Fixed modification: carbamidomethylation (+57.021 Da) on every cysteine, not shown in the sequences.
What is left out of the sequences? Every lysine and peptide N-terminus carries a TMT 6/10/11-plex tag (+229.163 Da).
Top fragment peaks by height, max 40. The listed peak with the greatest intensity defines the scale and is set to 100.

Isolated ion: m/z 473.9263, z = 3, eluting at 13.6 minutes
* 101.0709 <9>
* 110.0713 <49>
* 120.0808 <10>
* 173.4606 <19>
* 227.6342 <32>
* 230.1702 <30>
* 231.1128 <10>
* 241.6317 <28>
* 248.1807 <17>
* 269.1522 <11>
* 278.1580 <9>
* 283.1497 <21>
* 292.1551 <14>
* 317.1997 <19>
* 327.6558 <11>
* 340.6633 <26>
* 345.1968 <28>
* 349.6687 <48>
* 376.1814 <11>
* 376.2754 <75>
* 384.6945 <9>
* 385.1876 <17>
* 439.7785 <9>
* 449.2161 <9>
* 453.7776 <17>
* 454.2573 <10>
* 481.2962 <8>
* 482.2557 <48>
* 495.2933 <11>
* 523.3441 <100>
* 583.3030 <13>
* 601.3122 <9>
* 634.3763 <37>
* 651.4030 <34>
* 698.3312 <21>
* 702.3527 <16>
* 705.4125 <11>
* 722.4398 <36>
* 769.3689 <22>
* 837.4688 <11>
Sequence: DHTN[Deamidated]AQFK, 99%
Modified residues: deamidation on N4
Elemental formula: C57[13C]8H100N14[15N]2O19
Theoretical neutral mass: 1418.7560 Da
Error: +0.8 ppm
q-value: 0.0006
Neutral mass: 1418.757 Da
Residues the ladder does not order: none
Annotation: 376.2754: y1, 523.3441: y2, 651.4030: y3, 722.4398: y4, 837.4688: y5, 345.1968: b1, 482.2557: b2, 241.6317: b2^2, 583.3030: b3, 292.1551: b3^2, 698.3312: b4, 349.6687: b4^2, 769.3689: b5, 385.1876: b5^2, 449.2161: b6^2, 634.3763: y3-NH3, 705.4125: y4-NH3, 283.1497: b3-H2O^2, 340.6633: b4-H2O^2, 376.1814: b5-H2O^2, 317.1997: a1, 454.2573: a2, 101.0709: immonium Q, 110.0713: immonium H, 120.0808: immonium F, 230.1702: tag ion

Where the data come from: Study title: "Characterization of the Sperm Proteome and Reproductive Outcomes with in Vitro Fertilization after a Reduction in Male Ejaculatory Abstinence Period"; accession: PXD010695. The sample was prepared from Homo sapiens. Sample conditions: material: sperm from semen; clinical group: normal. The enzyme used for digestion was trypsin. Fragmentation: HCD; instrument: Orbitrap Fusion.